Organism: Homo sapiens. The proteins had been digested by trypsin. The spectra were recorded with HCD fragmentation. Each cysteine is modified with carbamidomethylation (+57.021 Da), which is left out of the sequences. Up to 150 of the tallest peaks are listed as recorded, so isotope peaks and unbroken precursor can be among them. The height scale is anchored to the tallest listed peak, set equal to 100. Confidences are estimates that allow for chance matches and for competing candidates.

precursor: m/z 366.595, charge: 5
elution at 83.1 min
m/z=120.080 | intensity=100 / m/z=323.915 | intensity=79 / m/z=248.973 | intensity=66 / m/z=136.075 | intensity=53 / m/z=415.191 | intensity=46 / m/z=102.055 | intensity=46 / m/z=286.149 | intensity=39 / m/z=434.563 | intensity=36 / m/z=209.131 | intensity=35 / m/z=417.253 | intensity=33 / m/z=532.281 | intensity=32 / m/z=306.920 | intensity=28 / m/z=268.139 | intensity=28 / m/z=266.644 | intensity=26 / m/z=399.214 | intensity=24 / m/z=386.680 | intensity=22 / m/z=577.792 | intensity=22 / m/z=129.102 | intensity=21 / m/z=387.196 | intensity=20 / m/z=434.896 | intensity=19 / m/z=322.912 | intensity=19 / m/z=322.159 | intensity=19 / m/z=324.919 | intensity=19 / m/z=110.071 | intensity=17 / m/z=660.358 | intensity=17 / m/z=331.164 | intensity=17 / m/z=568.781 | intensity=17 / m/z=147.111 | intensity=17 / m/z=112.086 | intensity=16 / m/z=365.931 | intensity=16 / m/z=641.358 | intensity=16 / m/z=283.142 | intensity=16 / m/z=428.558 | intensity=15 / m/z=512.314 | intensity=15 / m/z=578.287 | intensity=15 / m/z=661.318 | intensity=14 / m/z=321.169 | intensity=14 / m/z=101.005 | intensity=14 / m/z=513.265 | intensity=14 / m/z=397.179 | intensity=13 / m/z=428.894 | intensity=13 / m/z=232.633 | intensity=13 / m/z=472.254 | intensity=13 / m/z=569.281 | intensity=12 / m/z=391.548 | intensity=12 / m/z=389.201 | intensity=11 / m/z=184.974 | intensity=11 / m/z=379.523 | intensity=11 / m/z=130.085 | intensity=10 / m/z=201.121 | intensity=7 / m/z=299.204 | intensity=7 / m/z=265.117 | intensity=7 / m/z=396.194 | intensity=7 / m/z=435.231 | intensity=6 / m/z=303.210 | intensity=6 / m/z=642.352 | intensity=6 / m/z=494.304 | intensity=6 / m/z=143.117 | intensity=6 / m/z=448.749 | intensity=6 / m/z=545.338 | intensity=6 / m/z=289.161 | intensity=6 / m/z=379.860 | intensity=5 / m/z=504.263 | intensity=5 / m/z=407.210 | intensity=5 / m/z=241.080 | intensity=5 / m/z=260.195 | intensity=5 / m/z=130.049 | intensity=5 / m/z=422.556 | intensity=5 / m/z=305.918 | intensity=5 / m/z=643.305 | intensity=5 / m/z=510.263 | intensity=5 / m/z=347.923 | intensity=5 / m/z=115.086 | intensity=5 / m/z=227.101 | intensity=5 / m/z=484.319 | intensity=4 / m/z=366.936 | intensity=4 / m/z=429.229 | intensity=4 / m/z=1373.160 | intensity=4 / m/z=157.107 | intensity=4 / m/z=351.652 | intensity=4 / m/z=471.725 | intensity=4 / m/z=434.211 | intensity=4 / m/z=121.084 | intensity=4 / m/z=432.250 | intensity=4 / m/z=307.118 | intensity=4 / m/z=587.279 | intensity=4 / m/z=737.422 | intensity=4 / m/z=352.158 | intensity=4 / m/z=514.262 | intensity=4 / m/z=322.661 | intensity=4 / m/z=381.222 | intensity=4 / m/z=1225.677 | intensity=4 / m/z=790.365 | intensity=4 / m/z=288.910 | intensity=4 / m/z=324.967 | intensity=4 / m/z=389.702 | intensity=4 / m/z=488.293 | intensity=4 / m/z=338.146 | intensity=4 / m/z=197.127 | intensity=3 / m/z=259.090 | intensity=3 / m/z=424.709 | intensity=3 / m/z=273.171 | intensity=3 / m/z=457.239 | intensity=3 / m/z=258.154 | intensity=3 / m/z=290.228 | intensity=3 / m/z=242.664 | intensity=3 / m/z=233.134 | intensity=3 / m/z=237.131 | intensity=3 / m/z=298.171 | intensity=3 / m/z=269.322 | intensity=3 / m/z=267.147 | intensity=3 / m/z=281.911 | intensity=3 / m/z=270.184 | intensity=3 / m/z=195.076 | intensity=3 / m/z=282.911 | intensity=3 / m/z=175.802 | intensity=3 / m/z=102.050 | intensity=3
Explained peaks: y1+ (147.111); y2+ (303.210); y3+ (417.253); y3++ (209.131); y4+ (532.281); y4++ (266.644); y5+ (661.318); y5++ (331.164); y6+ (790.365); y9+++ (391.548); y10+++ (434.563); y11+++ (472.254); b2+ (286.149); b3+ (415.191); b6++ (407.210); y1-H2O+ (129.102); y1-NH3+ (130.085); y5-H2O+ (643.305); y5-H2O++ (322.159); y6-H2O++ (386.680); b2-H2O+ (268.139); b3-H2O+ (397.179); b4-H2O+ (510.263); a2+ (258.154); a3+ (387.196); internal-LERI (512.314); Imm-E (102.055); Imm-R-NH3 (112.086); y4++ iso1 (267.147); y5-H2O++ iso1 (322.661); y10+++ iso1 (434.896); y10+++ iso2 (435.231)
Rank 1: REELERILEEN(deam)NRK, probability 0.95
Modifications: deamidation on N11 | Molecular formula: C75H129N25O28 | Calculated monoisotopic mass: 1827.9439 Da | Observed mass: 1827.939 Da | Order not shown by the fragments: R1-E2